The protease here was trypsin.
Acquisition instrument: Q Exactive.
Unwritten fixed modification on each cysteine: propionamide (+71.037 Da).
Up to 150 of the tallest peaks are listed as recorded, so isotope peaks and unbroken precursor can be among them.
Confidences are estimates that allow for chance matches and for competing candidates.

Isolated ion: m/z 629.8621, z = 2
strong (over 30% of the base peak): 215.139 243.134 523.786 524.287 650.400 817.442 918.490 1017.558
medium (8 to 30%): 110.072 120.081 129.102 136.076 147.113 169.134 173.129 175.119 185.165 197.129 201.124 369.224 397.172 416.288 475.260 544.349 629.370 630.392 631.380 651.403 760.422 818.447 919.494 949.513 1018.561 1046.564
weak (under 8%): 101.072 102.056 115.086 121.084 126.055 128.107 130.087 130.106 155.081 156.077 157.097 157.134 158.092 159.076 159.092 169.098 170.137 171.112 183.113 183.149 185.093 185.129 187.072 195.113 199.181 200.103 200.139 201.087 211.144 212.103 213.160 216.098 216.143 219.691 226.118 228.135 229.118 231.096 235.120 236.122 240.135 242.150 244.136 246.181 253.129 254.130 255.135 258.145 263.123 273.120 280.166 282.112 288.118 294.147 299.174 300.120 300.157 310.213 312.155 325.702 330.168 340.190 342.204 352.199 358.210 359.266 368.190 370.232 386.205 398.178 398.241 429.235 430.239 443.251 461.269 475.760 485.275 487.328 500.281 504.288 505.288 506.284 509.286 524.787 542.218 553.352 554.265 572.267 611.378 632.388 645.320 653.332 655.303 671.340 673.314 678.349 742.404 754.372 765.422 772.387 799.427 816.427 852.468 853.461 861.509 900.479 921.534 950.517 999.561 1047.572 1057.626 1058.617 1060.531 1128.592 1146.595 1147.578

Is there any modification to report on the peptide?
Negative.

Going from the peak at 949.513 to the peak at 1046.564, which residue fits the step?
With a residue mass of 97.053, proline (P) matches the gap of 97.051.

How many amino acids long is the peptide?
Peptide length = 12 residues.

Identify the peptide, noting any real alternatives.
IVPPSDPALPPR
Est. probability: 99%

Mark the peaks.
158.09,y1-NH3
175.12,y1
185.17,a2
213.16,b2
300.12,int PSD
310.21,b3
325.70,y6 2+
352.20,y3-NH3
369.22,y3
397.17,int PPSD
398.18,int PPSD M+1
475.26,y9 2+
475.76,y9 2+ M+1
523.79,y10 2+
524.29,y10 2+ M+1
524.79,y10 2+ M+2
553.35,y5
650.40,y6
651.40,y6 M+1
765.42,y7
949.51,y9
950.52,y9 M+1
1046.56,y10
1047.57,y10 M+1
Likely also present: LEVTGESGAGLVK [z=2] - y1 147.11, b2 243.13, y2 246.18, b3 342.20, y3 359.27, y4 416.29, b4 443.25, y5 487.33, y6 544.35, y7 631.38, y8 760.42, y9 817.44, y10 918.49, y11 1017.56, y12 1146.60